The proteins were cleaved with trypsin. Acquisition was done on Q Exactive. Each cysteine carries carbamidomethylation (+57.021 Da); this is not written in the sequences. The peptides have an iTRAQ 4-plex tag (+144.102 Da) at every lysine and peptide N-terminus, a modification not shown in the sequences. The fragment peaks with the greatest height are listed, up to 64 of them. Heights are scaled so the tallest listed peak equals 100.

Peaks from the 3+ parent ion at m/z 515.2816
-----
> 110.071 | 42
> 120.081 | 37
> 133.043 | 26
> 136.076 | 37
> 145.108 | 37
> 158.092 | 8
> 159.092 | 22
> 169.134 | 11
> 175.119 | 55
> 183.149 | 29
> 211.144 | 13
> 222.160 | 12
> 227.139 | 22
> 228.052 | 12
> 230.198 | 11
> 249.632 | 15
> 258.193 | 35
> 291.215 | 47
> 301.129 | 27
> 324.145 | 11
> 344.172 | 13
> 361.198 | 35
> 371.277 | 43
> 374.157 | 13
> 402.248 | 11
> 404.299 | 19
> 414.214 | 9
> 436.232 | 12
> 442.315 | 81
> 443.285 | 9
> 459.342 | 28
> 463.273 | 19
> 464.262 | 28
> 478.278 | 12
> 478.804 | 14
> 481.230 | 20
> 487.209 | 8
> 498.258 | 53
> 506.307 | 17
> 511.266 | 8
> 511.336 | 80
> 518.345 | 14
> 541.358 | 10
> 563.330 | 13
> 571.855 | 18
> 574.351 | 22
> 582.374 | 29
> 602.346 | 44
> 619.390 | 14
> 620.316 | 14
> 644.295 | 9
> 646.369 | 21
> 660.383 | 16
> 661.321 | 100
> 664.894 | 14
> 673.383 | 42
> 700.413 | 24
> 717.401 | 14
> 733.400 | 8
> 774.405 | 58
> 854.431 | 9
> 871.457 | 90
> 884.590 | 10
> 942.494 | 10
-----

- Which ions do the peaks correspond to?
    175.12 y1
  361.20 y2
  498.26 y3
  249.63 y3++
  661.32 y4
  774.41 y5
  871.46 y6
  436.23 y6++
  942.49 y7
  258.19 b1
  371.28 b2
  442.32 b3
  602.35 b4
  673.38 b5
  158.09 y1-NH3
  344.17 y2-NH3
  481.23 y3-NH3
  644.30 y4-NH3
  854.43 y6-NH3
  230.20 a1
  574.35 a4
  183.15 int PL-CO
  211.14 int PL
  301.13 int YH
  324.15 int HW
  414.21 int LYH
  487.21 int YHW
  511.27 int PLYH
  110.07 imm. H
  133.04 imm. C(cam)
  136.08 imm. Y
  159.09 imm. W
  145.11 whole tag

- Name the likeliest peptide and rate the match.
  ILACAPLYHWR, 99%

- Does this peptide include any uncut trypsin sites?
  There are none.

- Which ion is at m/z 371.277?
  mz=371.277; ion=b2; description=the first 2 residues (IL), charge 1+

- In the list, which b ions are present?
  b1, b2, b3, b4 and b5.